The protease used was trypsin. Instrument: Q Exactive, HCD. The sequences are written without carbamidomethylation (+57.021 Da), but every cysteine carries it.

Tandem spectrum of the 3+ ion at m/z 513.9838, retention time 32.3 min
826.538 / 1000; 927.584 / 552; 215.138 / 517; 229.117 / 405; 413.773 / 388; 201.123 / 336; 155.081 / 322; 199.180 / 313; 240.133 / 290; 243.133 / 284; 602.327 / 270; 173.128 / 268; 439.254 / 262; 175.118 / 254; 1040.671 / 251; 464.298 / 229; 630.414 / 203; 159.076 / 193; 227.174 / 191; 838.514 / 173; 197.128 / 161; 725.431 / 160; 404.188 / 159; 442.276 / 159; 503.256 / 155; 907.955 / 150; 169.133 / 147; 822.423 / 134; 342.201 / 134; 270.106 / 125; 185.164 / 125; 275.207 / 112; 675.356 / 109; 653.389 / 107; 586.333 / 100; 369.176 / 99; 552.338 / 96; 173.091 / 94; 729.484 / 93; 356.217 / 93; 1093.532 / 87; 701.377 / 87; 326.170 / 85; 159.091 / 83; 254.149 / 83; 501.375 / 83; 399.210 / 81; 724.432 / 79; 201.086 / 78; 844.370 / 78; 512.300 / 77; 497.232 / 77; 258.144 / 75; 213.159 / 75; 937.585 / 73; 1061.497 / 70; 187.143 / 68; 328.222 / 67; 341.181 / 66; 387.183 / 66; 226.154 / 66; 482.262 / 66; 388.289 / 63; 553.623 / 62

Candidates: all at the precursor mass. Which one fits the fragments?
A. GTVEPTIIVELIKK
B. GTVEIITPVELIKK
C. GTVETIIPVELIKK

Answer: B

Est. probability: 99%
Assignments:
- b2+, 159.076
- b3-H2O+, 240.133
- b3+, 258.144
- y2+, 275.207
- internal-PVE, 326.170
- internal-IIT, 328.222
- internal-VEI, 342.201
- internal-EII, 356.217
- b4-H2O+, 369.176
- b4+, 387.183
- y3+, 388.289
- y7++, 413.773
- internal-PVEL, 439.254
- y8++, 464.298
- b5-H2O+, 482.262
- y4+, 501.375
- internal-PVELI, 552.338
- y5+, 630.414
- y6+, 729.484
- y7+, 826.538
- y8+, 927.584
- y9+, 1040.671